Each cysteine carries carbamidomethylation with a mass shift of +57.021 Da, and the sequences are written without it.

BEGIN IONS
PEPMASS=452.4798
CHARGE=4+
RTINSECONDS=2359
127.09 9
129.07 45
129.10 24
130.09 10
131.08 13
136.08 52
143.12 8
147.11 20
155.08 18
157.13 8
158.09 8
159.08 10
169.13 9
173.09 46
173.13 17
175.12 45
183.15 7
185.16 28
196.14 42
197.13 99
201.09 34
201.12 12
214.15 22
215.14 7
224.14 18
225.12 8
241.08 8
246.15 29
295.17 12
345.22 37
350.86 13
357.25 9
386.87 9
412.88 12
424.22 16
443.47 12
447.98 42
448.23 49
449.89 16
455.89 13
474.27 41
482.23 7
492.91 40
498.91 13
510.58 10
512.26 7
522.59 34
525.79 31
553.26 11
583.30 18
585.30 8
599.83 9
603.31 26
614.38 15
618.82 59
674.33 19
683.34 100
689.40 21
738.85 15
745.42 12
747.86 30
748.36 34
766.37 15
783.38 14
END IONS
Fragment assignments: 175.12: y1 | 246.15: y2 | 345.22: y3 | 474.27: y4 | 603.31: y5 | 766.37: y6 | 525.79: y8(2+) | 350.86: y8(3+) | 583.30: y9(2+) | 618.82: y10(2+) | 412.88: y10(3+) | 683.34: y11(2+) | 455.89: y11(3+) | 747.86: y12(2+) | 498.91: y12(3+) | 783.38: y13(2+) | 522.59: y13(3+) | 158.09: y1-NH3 | 585.30: y5-H2O | 748.36: y6-H2O | 674.33: y11-H2O(2+) | 738.85: y12-H2O(2+) | 224.14: b2-H2O | 225.12: b2-NH3 | 295.17: b3-H2O | 424.22: b4-H2O | 553.26: b5-H2O | 512.26: b9-H2O(2+) | 214.15: a2 | 447.98: parent-H2O(4+) | 173.09: int(AE-CO) | 201.09: int(AE) | 136.08: imm(Y) | 448.23: parent-H2O(4+)+i
Top candidate: QIAEEADRKYEEVAR
Estimated probability: 99%
Mods: none
Calculated monoisotopic mass: 1805.8908 Da
Mass error: -0.4 ppm
Explained intensity: 63%
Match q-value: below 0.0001
From protein: Tropomyosin alpha-3 chain-like (LOC115581997, A0A671UX99)
Position in protein: 118-132

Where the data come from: Species of origin: Sparus aurata. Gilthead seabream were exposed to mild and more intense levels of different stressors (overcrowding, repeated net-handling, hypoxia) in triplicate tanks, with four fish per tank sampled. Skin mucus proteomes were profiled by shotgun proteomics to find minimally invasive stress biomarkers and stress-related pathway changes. Experimental condition: material: skin mucus; treatment: hypoxia. Proteins were digested with trypsin. For these measurements the instrument was Q Exactive.